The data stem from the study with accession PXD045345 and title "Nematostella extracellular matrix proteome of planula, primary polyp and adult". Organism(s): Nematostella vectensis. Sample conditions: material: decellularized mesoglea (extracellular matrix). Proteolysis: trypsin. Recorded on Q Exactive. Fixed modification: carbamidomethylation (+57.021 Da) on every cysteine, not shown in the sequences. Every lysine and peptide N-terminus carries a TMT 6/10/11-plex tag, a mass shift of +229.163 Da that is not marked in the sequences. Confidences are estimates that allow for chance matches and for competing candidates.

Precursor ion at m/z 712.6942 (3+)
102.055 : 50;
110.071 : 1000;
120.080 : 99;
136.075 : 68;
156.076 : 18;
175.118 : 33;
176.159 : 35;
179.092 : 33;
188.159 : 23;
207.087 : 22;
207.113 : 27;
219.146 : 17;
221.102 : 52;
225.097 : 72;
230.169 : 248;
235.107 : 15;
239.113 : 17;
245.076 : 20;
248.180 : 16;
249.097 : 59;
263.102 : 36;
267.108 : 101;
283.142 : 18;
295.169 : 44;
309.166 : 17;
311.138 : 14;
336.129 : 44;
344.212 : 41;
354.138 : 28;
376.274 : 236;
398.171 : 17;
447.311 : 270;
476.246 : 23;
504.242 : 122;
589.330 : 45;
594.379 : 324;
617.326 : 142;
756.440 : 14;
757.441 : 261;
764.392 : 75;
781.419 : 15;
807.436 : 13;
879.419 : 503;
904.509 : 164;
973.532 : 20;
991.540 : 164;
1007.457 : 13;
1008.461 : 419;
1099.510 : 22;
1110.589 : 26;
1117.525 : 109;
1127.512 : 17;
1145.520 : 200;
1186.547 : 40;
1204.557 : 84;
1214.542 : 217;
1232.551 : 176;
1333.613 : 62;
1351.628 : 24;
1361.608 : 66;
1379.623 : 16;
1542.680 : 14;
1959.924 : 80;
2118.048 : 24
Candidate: NCIFDEHSFYFAK
P(correct): 0.99
Next best: none close
Formula: C94[13C]8H144N20[15N]2O26S
Calculated mass: 2135.0552 Da
Matched intensity: 91%
Backbone bonds with an ion: 12 of 12
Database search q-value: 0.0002
Protein: Purine nucleoside phosphorylase (NEMVEDRAFT_v1g120633, A7SJJ1)
Position in protein: 59-71
Protein's organism: Nematostella vectensis
Measured neutral mass: 2135.061 Da
Fragment assignments:
immonium E: 102.055
immonium H: 110.071
immonium F: 120.080
immonium Y: 136.075
internal HS-H2O: 207.087
internal SF-CO: 207.113
internal HS: 225.097
cleaved tag: 230.169
internal SF: 235.107
internal EH-CO: 239.113
internal DE: 245.076
internal EH-H2O: 249.097
internal FD: 263.102
internal EH: 267.108
internal FY-CO: 283.142
internal FY: 311.138
internal EHS-H2O: 336.129
b1: 344.212
internal EHS: 354.138
y1: 376.274
internal SFY: 398.171
y2: 447.311
a2: 476.246
b2: 504.242
a3: 589.330
y3: 594.379
b3: 617.326
y4: 757.441
b4: 764.392
b5: 879.419
y5: 904.509
y6-H2O: 973.532
y6: 991.540
b6: 1008.461
y7-H2O: 1110.589
a7: 1117.525
b7-H2O: 1127.512
b7: 1145.520
a8: 1204.557
b8-H2O: 1214.542
b8: 1232.551
a9: 1351.628
b9-H2O: 1361.608
b9: 1379.623
b10: 1542.680